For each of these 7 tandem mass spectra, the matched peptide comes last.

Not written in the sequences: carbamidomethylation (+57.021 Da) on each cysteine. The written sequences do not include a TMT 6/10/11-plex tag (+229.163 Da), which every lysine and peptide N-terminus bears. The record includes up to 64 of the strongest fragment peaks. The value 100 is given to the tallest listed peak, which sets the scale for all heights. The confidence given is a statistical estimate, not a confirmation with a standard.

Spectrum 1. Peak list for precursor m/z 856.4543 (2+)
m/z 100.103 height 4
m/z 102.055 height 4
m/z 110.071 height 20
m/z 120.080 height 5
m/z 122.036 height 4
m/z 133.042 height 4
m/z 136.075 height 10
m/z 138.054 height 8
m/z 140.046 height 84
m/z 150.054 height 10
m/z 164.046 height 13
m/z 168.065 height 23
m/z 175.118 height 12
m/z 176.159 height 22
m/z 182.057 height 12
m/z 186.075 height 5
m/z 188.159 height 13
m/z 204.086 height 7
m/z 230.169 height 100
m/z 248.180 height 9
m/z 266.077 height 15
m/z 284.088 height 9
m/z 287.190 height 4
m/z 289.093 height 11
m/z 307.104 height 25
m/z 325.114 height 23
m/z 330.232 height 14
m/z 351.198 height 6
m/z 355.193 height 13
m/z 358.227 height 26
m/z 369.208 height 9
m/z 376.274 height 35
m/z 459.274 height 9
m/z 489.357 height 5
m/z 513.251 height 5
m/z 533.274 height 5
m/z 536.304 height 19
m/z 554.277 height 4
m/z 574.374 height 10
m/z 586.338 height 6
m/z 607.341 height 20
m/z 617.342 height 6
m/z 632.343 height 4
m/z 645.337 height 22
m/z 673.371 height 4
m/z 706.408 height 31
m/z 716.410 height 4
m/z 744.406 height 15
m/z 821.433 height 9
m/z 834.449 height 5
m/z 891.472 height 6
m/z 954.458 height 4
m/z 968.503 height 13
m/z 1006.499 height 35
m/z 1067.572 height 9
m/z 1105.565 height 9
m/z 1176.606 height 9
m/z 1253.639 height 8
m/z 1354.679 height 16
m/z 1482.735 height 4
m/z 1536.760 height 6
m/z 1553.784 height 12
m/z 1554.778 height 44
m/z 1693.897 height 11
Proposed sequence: QTGEVFDVACK
How sure: 0.99
Modified residues: only the fixed ones
Mass error: -4.4 ppm
Organism: Nematostella vectensis
Identified fragments:
cleaved tag 230.169
b7 1006.499
y1 376.274
y4 706.408
b1 358.227
b4 645.337
y3 607.341
y2 536.304
y10 1354.679
b5 744.406
a1 330.232
y6 968.503
b8 1105.565
b9 1176.606
y7 1067.572
b2 459.274
y5 821.433
y9 1253.639
b6 891.472
a4 617.342
Imm-F 120.080
a5 716.410
Imm-C(cam) 133.042
Imm-E 102.055

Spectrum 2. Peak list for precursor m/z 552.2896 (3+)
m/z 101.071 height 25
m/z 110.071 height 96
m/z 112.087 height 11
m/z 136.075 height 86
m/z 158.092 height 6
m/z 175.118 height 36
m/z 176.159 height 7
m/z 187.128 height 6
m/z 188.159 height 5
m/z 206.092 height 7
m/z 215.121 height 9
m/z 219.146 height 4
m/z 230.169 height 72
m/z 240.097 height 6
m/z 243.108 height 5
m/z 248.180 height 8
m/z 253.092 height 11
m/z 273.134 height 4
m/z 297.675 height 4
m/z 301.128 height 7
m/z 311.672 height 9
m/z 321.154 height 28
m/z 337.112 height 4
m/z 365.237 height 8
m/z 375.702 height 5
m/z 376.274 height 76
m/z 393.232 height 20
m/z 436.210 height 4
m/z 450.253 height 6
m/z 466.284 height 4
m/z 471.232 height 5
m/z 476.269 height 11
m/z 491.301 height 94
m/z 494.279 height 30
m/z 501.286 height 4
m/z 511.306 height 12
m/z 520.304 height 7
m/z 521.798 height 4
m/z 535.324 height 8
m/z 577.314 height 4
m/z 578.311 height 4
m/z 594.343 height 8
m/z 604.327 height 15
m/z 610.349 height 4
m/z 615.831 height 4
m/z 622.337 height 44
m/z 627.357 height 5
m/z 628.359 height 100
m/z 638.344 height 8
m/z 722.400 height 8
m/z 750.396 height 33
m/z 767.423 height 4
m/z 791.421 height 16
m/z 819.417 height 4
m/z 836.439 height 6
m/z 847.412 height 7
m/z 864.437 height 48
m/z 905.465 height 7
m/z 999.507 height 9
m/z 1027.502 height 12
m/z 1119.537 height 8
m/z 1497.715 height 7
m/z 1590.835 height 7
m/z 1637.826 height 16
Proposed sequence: YTQQNYHDK
How sure: 0.99
Modified residues: only the fixed ones
Mass error: -2.8 ppm
Organism: Nematostella vectensis
Identified fragments:
y3 628.359
Imm-H 110.071
y2 491.301
Imm-Y 136.075
y1 376.274
cleaved tag 230.169
b5 864.437
b3 622.337
b4 750.396
b2 494.279
Imm-Q 101.071
b1 393.232
y4 791.421
b3-H2O 604.327
b6 1027.502
b2-H2O 476.269
HD internal 253.092
a6 999.507
a1 365.237
a3 594.343
a4 722.400
y5 905.465
b5-NH3 847.412
YH internal 301.128
a5 836.439
QN internal 243.108
YH-CO internal 273.134
y3-H2O 610.349
a2 466.284

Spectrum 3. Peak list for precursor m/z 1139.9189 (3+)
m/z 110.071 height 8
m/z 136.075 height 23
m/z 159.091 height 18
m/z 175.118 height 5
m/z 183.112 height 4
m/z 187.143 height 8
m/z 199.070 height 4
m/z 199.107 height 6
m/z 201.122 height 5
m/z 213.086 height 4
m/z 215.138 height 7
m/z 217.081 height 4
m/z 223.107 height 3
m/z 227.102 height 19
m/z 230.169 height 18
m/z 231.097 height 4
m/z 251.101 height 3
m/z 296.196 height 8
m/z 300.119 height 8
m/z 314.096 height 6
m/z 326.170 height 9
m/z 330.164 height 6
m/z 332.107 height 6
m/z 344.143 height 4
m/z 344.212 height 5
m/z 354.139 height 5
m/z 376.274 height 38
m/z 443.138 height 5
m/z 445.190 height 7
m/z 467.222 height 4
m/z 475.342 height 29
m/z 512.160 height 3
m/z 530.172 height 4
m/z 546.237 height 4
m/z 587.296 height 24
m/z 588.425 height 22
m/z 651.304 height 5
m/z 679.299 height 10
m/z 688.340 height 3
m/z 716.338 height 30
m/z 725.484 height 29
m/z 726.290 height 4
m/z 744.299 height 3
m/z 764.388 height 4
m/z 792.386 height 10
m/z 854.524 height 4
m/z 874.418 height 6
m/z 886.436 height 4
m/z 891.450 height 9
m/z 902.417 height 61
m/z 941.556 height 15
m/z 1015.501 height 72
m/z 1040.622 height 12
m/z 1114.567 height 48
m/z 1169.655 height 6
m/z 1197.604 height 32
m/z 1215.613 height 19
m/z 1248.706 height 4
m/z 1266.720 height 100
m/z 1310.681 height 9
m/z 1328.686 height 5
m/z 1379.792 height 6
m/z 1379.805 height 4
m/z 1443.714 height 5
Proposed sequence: NAGDEWLVTIDDTESYIPEVSEHLVK
How sure: 0.99
Modified residues: only the fixed ones
Mass error: -1.3 ppm
Organism: Nematostella vectensis
Identified fragments:
y9 1266.720
b7 1015.501
b6 902.417
b8 1114.567
y1 376.274
b9-H2O 1197.604
b5 716.338
y2 475.342
y4 725.484
b4 587.296
Imm-Y 136.075
y3 588.425
b9 1215.613
PE internal 227.102
Imm-W 159.091
cleaved tag 230.169
y6 941.556
y7 1040.622
PEVSEH internal 679.299
PEV internal 326.170
b10-H2O 1310.681
Imm-H 110.071
TI-CO internal 187.143
TI internal 215.138
TIDD internal 445.190
a6 874.418
DDT internal 332.107
DDT-H2O internal 314.096
TID internal 330.164
PE-CO internal 199.107
b10 1328.686
b1 344.212
SEH internal 354.139
b11 1443.714
VT internal 201.122
DT internal 217.081
SEHL internal 467.222
y5 854.524
TE-H2O internal 213.086
TE internal 231.097
y10 1379.805
y9-H2O 1248.706
DT-H2O internal 199.070
IDD internal 344.143
VT-H2O internal 183.112
SY-CO internal 223.107
SY internal 251.101
a5 688.340

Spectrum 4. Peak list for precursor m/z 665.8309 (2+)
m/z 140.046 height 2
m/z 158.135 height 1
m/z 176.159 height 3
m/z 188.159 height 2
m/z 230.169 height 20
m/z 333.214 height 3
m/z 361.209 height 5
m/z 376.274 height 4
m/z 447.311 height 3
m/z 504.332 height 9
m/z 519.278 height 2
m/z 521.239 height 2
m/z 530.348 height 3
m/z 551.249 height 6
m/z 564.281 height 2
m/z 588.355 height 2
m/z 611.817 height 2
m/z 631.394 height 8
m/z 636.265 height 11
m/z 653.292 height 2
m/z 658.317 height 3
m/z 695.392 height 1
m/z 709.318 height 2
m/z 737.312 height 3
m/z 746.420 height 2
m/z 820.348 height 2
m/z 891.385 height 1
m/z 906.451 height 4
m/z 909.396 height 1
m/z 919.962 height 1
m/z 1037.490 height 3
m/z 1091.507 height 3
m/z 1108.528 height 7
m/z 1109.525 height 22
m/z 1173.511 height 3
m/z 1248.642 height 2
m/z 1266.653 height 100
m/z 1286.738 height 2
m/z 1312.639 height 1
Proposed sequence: MCDTM(+15.99)AK
How sure: 0.90
Modified residues: oxidation on M5
Mass error: -1.8 ppm
Organism: Nematostella vectensis
Identified fragments:
cleaved tag 230.169
b3 636.265
y4-CH4SO 631.394
b1 361.209
y1 376.274
y6-CH4SO 906.451
y2 447.311
a1 333.214
b4 737.312
y3-CH4SO 530.348
b5-CH4SO 820.348
y5-CH4SO 746.420
a4 709.318
b2 521.239
b6-CH4SO 891.385
y4 695.392

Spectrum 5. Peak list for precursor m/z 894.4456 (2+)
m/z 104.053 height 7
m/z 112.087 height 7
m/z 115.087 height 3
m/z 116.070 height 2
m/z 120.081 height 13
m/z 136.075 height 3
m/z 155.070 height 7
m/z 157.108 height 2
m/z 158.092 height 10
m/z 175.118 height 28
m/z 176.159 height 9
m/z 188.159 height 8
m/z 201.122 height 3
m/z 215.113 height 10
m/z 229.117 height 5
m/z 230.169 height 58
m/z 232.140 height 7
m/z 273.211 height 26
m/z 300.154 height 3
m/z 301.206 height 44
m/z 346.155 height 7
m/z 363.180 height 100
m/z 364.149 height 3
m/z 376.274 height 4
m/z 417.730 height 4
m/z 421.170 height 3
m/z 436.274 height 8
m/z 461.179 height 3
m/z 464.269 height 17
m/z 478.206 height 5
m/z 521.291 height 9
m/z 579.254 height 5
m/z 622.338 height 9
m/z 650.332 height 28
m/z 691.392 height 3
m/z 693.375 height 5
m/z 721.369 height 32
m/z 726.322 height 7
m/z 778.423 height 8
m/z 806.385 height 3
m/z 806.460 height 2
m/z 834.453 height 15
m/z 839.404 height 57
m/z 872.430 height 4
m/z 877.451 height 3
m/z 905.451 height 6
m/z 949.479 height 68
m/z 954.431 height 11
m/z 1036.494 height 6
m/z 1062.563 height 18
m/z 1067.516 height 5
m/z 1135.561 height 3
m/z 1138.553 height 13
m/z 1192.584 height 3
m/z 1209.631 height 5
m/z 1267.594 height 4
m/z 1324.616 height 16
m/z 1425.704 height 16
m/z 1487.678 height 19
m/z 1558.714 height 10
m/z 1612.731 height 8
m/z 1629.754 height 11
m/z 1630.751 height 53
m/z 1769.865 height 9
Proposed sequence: AYGEAIDIFTDMGR
How sure: 0.99
Modified residues: only the fixed ones
Mass error: +0.2 ppm
Organism: Nematostella vectensis
Identified fragments:
y3 363.180
b7 949.479
cleaved tag 230.169
y7 839.404
b1 301.206
b5 721.369
b4 650.332
y1 175.118
a1 273.211
y13 1487.678
b8 1062.563
b2 464.269
y12 1324.616
b11 1425.704
b6 834.453
y10 1138.553
Imm-F 120.081
y8 954.431
y1-NH3 158.092
y2-NH3 215.113
b3 521.291
a4 622.338
a2 436.274
Imm-M 104.053
y2 232.140
Imm-R-NH3 112.087
y3-NH3 346.155
y6 726.322
y5 579.254
y9 1067.516
b9 1209.631
y4 478.206
ID internal 229.117
a5 693.375
y11 1267.594
y4-NH3 461.179
FTD internal 364.149
Imm-Y 136.075
AID internal 300.154
YGEA internal 421.170
ID-CO internal 201.122
a6 806.460
y1-H2O 157.108

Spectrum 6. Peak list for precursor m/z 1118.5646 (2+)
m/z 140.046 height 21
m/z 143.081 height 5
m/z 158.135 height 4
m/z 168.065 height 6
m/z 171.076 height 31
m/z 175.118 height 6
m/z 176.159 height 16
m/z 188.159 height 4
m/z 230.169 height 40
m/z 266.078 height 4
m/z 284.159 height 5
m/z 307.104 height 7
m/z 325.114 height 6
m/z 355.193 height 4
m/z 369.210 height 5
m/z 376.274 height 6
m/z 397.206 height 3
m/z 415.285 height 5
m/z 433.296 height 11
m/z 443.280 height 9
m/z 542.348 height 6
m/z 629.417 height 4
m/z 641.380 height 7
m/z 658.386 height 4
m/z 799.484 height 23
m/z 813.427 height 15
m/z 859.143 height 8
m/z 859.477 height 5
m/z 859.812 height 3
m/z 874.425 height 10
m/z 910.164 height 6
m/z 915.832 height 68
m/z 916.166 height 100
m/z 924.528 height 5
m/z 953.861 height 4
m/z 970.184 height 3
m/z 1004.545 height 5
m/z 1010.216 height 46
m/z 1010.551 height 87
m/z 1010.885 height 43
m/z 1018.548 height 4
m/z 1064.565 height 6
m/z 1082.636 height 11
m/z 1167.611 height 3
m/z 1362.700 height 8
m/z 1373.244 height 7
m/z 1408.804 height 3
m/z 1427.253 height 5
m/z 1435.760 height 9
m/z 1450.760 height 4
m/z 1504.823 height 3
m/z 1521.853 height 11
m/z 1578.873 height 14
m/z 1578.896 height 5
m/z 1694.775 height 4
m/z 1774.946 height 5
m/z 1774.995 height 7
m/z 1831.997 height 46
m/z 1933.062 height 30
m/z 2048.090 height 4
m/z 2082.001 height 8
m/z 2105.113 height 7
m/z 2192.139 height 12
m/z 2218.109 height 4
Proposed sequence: GGVVCGDLCASTTAPVVSTR
How sure: 0.90
Modified residues: only the fixed ones
Mass error: -2.0 ppm
Identified fragments:
cleaved tag 230.169
b7 874.425
b3 443.280
y13 1362.700
b4 542.348
y1 175.118
a3 415.285
y6 658.386
y16 1694.775
y10 1018.548

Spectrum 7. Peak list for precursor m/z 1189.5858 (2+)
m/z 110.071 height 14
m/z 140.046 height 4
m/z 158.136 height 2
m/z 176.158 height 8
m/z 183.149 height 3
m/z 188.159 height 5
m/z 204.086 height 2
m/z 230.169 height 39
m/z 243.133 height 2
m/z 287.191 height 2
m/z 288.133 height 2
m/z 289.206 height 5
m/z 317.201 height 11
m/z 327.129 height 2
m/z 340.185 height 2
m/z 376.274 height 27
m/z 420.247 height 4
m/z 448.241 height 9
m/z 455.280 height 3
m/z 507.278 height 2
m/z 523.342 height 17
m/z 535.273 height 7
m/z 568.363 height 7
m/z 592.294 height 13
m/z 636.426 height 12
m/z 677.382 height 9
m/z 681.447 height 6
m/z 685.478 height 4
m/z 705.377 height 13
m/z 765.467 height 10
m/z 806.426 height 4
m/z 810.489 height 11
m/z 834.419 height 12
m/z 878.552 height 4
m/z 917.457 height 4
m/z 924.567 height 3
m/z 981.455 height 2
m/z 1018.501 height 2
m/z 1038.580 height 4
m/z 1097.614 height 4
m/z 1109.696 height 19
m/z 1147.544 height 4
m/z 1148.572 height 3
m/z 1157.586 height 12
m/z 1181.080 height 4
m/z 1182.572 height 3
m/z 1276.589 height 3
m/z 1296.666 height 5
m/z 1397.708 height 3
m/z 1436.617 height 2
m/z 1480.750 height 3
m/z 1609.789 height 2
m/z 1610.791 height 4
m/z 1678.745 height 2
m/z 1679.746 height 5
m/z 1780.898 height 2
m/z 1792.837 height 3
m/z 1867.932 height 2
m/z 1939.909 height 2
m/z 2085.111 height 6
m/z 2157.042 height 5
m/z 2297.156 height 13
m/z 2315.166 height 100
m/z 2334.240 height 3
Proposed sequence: SMSGIEM(+15.99)TEECIELFK
How sure: 0.99
Modified residues: oxidation on M7
Mass error: -2.1 ppm
Organism: Nematostella vectensis
Identified fragments:
cleaved tag 230.169
y1 376.274
y2 523.342
b4 592.294
b5 705.377
y3 636.426
b6 834.419
p-CH4SO 2+ 1157.586
b1 317.201
y4 765.467
a5 677.382
b2 448.241
b3 535.273
a1 289.206
y8 1296.666
b13-CH4SO M+1 1679.746
a6 806.426
y6 1038.580
p-NH3 2+ 1181.080
b7-CH4SO 917.457
a2 420.247
y5 878.552
b9-CH4SO 1147.544
b10-CH4SO 1276.589
y10-CH4SO 1480.750
y9 1397.708
a3 507.278
b13-CH4SO 1678.745
b11-CH4SO 1436.617
y11-CH4SO 1609.789
b7 981.455
b8-CH4SO 1018.501

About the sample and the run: Derived from Nematostella vectensis. Digestion was done with trypsin. MS/MS acquired on Q Exactive.